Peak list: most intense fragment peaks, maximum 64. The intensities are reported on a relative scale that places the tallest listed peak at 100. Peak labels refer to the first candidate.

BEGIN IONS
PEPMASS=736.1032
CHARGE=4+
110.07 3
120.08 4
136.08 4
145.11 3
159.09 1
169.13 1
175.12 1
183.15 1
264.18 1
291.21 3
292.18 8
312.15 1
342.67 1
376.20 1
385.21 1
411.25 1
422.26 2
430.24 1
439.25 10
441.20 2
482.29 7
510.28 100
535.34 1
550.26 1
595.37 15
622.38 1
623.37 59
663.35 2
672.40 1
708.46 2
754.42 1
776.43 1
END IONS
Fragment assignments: 291.21 y1 +K[+144.1021]; 422.26 y2 +M; 535.34 y3 +L; 672.40 y4 +H; 342.67 b5^2; 110.07 immonium H; 136.08 immonium Y; 145.11 intact tag
Candidate peptides:
1. [+144.1021]-MVHN[+0.9840]GIEYGDMQLIC[+57.0215]EAYHLMK[+144.1021] 30%
Precursor neutral mass: 2940.384 Da

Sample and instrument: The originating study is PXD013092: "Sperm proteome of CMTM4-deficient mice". The biological material was derived from Mus musculus. Experimental condition: material: sperm; itraq mix: Cmtm4 knockout and wild type. The proteins underwent trypsin digestion. MS used: Q Exactive.